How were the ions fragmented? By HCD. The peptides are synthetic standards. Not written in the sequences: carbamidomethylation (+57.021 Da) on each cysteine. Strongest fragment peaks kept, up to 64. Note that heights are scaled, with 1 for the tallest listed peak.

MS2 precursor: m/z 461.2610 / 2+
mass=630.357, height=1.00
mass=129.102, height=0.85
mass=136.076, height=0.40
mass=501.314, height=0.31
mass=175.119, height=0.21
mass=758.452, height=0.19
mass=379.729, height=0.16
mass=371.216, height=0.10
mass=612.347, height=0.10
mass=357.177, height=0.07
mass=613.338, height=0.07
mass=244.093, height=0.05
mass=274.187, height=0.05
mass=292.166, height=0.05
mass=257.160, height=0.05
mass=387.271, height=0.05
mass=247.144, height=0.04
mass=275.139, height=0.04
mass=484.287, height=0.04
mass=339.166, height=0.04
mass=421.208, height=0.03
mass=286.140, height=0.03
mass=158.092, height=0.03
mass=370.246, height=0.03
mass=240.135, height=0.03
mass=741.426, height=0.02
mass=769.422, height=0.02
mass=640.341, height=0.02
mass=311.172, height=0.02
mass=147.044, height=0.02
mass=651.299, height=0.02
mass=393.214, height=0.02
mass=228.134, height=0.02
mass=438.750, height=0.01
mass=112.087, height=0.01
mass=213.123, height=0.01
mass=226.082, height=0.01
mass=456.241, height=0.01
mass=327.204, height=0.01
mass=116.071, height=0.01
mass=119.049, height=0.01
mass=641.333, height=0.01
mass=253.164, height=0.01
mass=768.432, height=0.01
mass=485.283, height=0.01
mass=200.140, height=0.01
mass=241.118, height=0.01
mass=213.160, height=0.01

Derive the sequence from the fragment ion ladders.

Charge 2+ and m/z 461.2610 put the neutral mass of the precursor at 920.507 Da.

y ions, from the C-terminus, starting at water plus a proton (19.018):
y1 175.119: +156.101 = R
y2 274.187: +99.068 = V
y3 387.271: +113.084 = L/I
y4 501.314: +114.043 = N
y5 630.357: +129.043 = E
y6 758.452: +128.095 = K
Delta mass, final y ion to intact peptide (MH+): 163.06 = Y

b ions, from the N-terminus, starting at a proton (1.007):
b2 292.166: +291.159 = perhaps K + Y (order unknown)
b3 421.208: +129.042 = E

The match is the peptide YKENLVR. Its calculated mass is 920.508 Da. The steps do not tell L from I, so the letters chosen there are not shown by the ladders.

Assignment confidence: almost certain
Annotated peaks: 112.087 = R-NH3 immonium, 136.076 = Y immonium, 158.092 = y1-NH3+, 175.119 = y1+, 200.140 = NL-CO internal, 213.160 = LV internal, 226.082 = EN-H2O internal, 228.134 = NL internal, 244.093 = EN internal, 257.160 = y2-NH3+, 274.187 = y2+, 275.139 = b2-NH3+, 292.166 = b2+, 327.204 = NLV internal, 339.166 = ENL-H2O internal, 357.177 = ENL internal, 370.246 = y3-NH3+, 371.216 = y6-NH3++, 379.729 = y6++, 387.271 = y3+, 393.214 = a3+, 421.208 = b3+, 484.287 = y4-NH3+, 501.314 = y4+, 612.347 = y5-H2O+, 630.357 = y5+, 741.426 = y6-NH3+, 758.452 = y6+